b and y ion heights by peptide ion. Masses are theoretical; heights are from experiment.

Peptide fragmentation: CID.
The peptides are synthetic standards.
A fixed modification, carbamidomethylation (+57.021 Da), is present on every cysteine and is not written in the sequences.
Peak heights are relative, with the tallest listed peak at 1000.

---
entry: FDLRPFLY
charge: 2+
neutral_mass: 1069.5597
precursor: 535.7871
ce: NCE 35
msms:
  182.0812: 360  # y1
  263.1026: 140  # b2
  295.1652: 170  # y2
  376.1867: 50  # b3
  388.7081: 20  # b6++
  445.2502: 690  # b7++
  629.3406: 10  # b5
  695.3875: 140  # y5
  776.4090: 260  # b6
  808.4716: 310  # y6
  889.4930: 1000  # b7
  923.4985: 40  # y7

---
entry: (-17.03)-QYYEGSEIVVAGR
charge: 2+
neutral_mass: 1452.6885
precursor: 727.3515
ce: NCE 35
msms:
  232.1404: 180  # y2
  275.1026: 50  # b2
  303.1775: 550  # y3
  307.7029: 20  # y6++
  372.2242: 40  # y7++
  402.2459: 770  # y4
  415.7402: 50  # y8++
  438.1660: 110  # b3
  444.2509: 30  # y9++
  501.3144: 1000  # y5
  508.7722: 70  # y10++
  567.2086: 180  # b4
  590.3038: 230  # y11++
  614.3984: 460  # y6
  624.2300: 90  # b5
  671.8355: 150  # y12++
  711.2620: 220  # b6
  743.4410: 130  # y7
  830.4730: 100  # y8
  840.3046: 160  # b7
  887.4945: 310  # y9
  953.3887: 510  # b8
  1016.5371: 120  # y10
  1052.4572: 700  # b9
  1151.5255: 640  # b10
  1179.6005: 20  # y11
  1222.5626: 400  # b11
  1279.5841: 40  # b12

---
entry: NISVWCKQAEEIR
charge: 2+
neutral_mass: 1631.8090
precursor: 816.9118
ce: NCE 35
msms:
  288.2030: 190  # y2
  315.1663: 30  # b3
  373.1956: 10  # y6++
  414.2347: 20  # b4
  417.2456: 120  # y3
  508.7527: 10  # b8++
  517.2584: 50  # y8++
  546.2882: 90  # y4
  600.3140: 80  # b5
  610.2980: 160  # y9++
  617.3253: 330  # y5
  659.8323: 230  # y10++
  673.3139: 20  # b11++
  703.3483: 1000  # y11++
  729.8559: 40  # b12++
  745.3839: 390  # y6
  760.3447: 180  # b6
  873.4789: 290  # y7
  888.4396: 30  # b7
  1016.4982: 170  # b8
  1033.5095: 560  # y8
  1087.5353: 50  # b9
  1216.5779: 80  # b10
  1219.5889: 710  # y9
  1318.6572: 100  # y10
  1345.6205: 110  # b11
  1405.6892: 200  # y11
  1458.7046: 40  # b12

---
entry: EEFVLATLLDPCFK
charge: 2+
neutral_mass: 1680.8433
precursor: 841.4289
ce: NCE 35
msms:
  259.0925: 10  # b2
  294.1812: 40  # y2
  406.1609: 30  # b3
  454.2119: 30  # y3
  505.2293: 50  # b4
  551.2646: 850  # y4
  618.3134: 90  # b5
  666.2916: 1000  # y5
  689.3505: 140  # b6
  712.3864: 20  # y12++
  776.9077: 20  # y13++
  779.3756: 820  # y6
  790.3981: 160  # b7
  892.4597: 260  # y7
  903.4822: 340  # b8
  993.5074: 370  # y8
  1016.5663: 550  # b9
  1064.5444: 270  # y9
  1131.5933: 350  # b10
  1177.6285: 160  # y10
  1276.6970: 30  # y11
  1388.6766: 40  # b12
  1423.7654: 20  # y12
  1535.7450: 70  # b13

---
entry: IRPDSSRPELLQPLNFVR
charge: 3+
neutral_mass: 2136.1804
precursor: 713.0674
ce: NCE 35
msms:
  270.1924: 70  # b2
  373.2214: 10  # y6++
  406.7223: 60  # b7++
  482.2722: 200  # b4
  519.7700: 50  # b9++
  535.2987: 20  # y4
  576.3120: 20  # b10++
  632.8541: 40  # b11++
  648.3828: 20  # y5
  656.3362: 20  # b6
  696.8834: 170  # b12++
  745.4355: 200  # y6
  784.9490: 20  # y13++
  801.9517: 40  # b14++
  812.4373: 10  # b7
  828.4650: 670  # y14++
  858.9732: 120  # b15++
  873.4941: 60  # y7
  885.9785: 20  # y15++
  932.5074: 130  # b16++
  934.5049: 1000  # y16++
  982.0416: 140  # b17++
  986.5782: 40  # y8
  1099.6622: 60  # y9
  1325.7576: 70  # y11

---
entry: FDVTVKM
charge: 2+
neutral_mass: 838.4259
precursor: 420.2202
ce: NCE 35
msms:
  150.0583: 200  # y1
  263.1026: 680  # b2
  278.1533: 170  # y2
  289.1725: 30  # y5++
  345.6947: 70  # b6++
  362.1711: 200  # b3
  377.2217: 160  # y3
  463.2187: 80  # b4
  478.2694: 580  # y4
  562.2871: 270  # b5
  577.3378: 1000  # y5
  690.3821: 130  # b6
  692.3647: 150  # y6

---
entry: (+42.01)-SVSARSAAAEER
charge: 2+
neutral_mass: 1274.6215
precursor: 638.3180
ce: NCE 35
msms:
  304.1616: 560  # y2
  316.1503: 10  # b3
  387.1874: 10  # b4
  433.2041: 30  # y3
  480.7465: 30  # y9++
  486.7409: 20  # b10++
  504.2412: 70  # y4
  543.2885: 80  # b5
  573.7968: 30  # y11++
  575.2784: 100  # y5
  630.3206: 40  # b6
  646.3155: 60  # y6
  701.3577: 50  # b7
  733.3475: 260  # y7
  772.3948: 110  # b8
  843.4319: 190  # b9
  972.4745: 1000  # b10
  1101.5171: 280  # b11

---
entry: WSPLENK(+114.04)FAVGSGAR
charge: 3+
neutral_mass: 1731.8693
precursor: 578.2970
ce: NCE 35
msms:
  246.1561: 20  # y2
  274.1186: 90  # b2
  303.1775: 20  # y3
  390.2096: 70  # y4
  447.2310: 300  # y5
  484.2554: 20  # b4
  485.2431: 20  # b7++
  503.7751: 30  # y9++
  546.2994: 170  # y6
  558.7773: 20  # b8++
  560.7965: 60  # y10++
  594.2958: 20  # b9++
  613.2980: 40  # b5
  617.3365: 110  # y7
  625.3178: 20  # y11++
  643.8300: 50  # b10++
  672.3408: 20  # b11++
  681.8599: 20  # y12++
  715.8568: 10  # b12++
  727.3409: 40  # b6
  730.3862: 1000  # y13++
  764.4050: 40  # y8
  773.9023: 40  # y14++

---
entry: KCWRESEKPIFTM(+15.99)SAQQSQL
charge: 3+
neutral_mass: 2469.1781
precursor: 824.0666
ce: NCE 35
msms:
  260.1605: 24  # y2
  347.1925: 49  # y3
  475.2511: 24  # y4
  488.7189: 37  # b7++
  552.7664: 244  # b8++
  601.2928: 37  # b9++
  603.3097: 49  # y5
  631.3133: 24  # b4
  657.8348: 195  # b10++
  674.3468: 24  # y6
  731.3690: 659  # b11++
  747.8847: 37  # y13++
  760.3559: 110  # b5
  761.3788: 37  # y7
  781.8928: 183  # b12++
  812.4060: 366  # y14++
  847.3879: 24  # b6
  855.9220: 134  # y15++
  898.9266: 85  # b14++
  908.4142: 37  # y8
  920.4433: 12  # y16++
  934.4451: 354  # b15++
  976.4305: 85  # b7
  998.4938: 683  # y17++
  1009.4619: 85  # y9
  1062.5037: 1000  # b17++
  1091.5334: 73  # y18++
  1104.5255: 37  # b8
  1106.0197: 708  # b18++
  1156.5303: 61  # y10
  1170.0490: 183  # b19++
  1171.5488: 329  # y19++
  1366.6671: 73  # y12

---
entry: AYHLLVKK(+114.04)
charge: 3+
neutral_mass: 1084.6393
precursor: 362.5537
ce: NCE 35
msms:
  235.1077: 110  # b2
  244.6632: 30  # y3++
  261.1557: 40  # y1
  299.6710: 70  # b5++
  301.2052: 40  # y4++
  349.2052: 50  # b6++
  372.1666: 60  # b3
  389.2507: 50  # y2
  413.2527: 20  # b7++
  426.2767: 1000  # y6++
  485.2507: 80  # b4
  488.3191: 120  # y3
  507.8084: 110  # y7++
  598.3348: 40  # b5
  601.4032: 30  # y4
  697.4032: 50  # b6
  825.4981: 20  # b7

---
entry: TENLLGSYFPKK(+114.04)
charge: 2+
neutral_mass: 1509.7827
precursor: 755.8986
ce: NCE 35
msms:
  231.0975: 30  # b2
  261.1557: 70  # y1
  345.1405: 80  # b3
  389.2507: 80  # y2
  442.2372: 10  # y6++
  458.2245: 140  # b4
  486.3035: 650  # y3
  527.2900: 20  # y8++
  571.3086: 150  # b5
  583.8320: 20  # y9++
  628.3301: 30  # b6
  633.3719: 390  # y4
  640.8535: 100  # y10++
  705.3748: 20  # y11++
  715.3621: 40  # b7
  796.4352: 240  # y5
  878.4254: 60  # b8
  883.4672: 230  # y6
  940.4887: 1000  # y7
  1025.4939: 120  # b9
  1053.5728: 310  # y8
  1166.6569: 40  # y9
  1250.6416: 30  # b11
  1280.6997: 30  # y10

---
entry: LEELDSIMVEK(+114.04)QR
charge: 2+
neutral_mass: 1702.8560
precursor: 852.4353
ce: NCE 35
msms:
  243.1339: 10  # b2
  303.1775: 60  # y2
  372.1765: 120  # b3
  452.7371: 20  # y6++
  485.2606: 70  # b4
  545.3154: 360  # y3
  552.7952: 20  # y8++
  600.2875: 130  # b5
  610.3086: 20  # y9++
  666.8506: 110  # y10++
  674.3580: 730  # y4
  687.3196: 110  # b6
  701.3502: 40  # b11++
  731.3719: 220  # y11++
  765.3795: 60  # b12++
  773.4265: 510  # y5
  795.8932: 380  # y12++
  800.4036: 210  # b7
  904.4669: 1000  # y6
  931.4441: 120  # b8
  1017.5510: 210  # y7
  1030.5126: 120  # b9
  1104.5830: 320  # y8
  1159.5552: 80  # b10
  1219.6100: 290  # y9
  1332.6940: 40  # y10
  1401.6930: 80  # b11
  1461.7366: 20  # y11
  1529.7516: 50  # b12